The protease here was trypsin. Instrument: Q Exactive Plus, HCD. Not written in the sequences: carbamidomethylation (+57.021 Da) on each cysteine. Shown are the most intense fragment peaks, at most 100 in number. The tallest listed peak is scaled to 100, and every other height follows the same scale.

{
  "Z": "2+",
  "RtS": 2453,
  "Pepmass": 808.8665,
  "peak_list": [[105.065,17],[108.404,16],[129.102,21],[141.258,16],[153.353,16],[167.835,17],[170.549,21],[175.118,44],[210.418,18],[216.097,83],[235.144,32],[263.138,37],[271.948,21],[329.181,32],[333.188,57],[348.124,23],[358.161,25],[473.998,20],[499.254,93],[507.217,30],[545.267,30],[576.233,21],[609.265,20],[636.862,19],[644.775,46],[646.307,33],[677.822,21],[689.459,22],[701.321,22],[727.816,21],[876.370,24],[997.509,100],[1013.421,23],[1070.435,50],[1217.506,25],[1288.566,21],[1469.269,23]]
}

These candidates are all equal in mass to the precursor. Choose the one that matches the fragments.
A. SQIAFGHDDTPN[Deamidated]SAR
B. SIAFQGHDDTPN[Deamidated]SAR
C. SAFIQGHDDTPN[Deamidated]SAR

A, that is, SQIAFGHDDTPN[Deamidated]SAR.

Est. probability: 99%
Fragment annotation:
* 175.118 = y1 +R
* 333.188 = y3 +SA
* 545.267 = y5 +PN[Deamidated]
* 646.307 = y6 +T
* 876.370 = y8 +DD
* 1013.421 = y9 +H
* 507.217 = y9^2
* 1070.435 = y10 +G
* 1217.506 = y11 +F
* 609.265 = y11^2
* 1288.566 = y12 +A
* 644.775 = y12^2
* 701.321 = y13^2 +I
* 216.097 = b2 +SQ
* 329.181 = b3 +I